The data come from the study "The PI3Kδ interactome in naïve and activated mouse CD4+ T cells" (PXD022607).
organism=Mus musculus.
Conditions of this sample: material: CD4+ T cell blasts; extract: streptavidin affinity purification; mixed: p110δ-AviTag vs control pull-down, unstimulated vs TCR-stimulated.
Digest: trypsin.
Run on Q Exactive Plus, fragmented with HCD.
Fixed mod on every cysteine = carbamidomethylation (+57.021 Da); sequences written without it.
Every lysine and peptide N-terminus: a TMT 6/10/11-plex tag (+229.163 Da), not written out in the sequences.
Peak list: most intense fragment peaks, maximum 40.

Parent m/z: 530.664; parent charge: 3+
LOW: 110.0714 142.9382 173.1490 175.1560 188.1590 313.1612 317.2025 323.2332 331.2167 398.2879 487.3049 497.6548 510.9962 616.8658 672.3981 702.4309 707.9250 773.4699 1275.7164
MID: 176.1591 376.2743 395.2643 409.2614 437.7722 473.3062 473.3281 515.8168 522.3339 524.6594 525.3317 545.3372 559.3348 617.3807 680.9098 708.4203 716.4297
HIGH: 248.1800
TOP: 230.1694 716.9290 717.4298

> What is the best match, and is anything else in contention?
TKEGVGSPK (prob. 0.99)

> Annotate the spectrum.
cleaved tag: 230.1694
b1: 331.2167
y1: 376.2743
b3^2: 409.2614
b4^2: 437.7722
y2: 473.3281
b5^2: 487.3049
b6^2: 515.8168
precursor-H2O^3: 524.6594
b7^2: 559.3348
y4: 617.3807
y6: 773.4699

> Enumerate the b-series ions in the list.
b1, b3, b4, b5, b6 and b7.